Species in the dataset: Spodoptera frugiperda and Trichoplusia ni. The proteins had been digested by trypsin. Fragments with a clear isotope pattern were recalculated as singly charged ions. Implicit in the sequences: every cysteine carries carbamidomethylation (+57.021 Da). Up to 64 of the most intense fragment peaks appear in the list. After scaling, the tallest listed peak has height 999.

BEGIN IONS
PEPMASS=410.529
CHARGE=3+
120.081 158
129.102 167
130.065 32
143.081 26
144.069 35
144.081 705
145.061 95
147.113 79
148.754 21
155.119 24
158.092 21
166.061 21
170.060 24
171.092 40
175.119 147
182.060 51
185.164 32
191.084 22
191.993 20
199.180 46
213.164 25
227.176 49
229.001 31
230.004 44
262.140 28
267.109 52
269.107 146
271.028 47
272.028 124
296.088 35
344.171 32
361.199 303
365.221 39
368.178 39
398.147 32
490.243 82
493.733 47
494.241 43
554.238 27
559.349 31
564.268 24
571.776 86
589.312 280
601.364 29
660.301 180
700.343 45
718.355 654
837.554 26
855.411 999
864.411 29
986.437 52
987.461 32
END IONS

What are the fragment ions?
175.119 (y1+), 361.199 (y2+), 490.243 (y3+), 589.312 (y4+), 718.355 (y5+), 855.411 (y6+), 493.733 (y7++), 571.776 (y9++), 145.061 (b2+), 158.092 (y1-NH3+), 344.171 (y2-NH3+), 700.343 (y5-H2O+), 267.109 (int HE), 269.107 (int MH), 368.178 (int VMH), 398.147 (int MHE)

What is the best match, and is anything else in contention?
SGVMHEVEWR, probability 0.99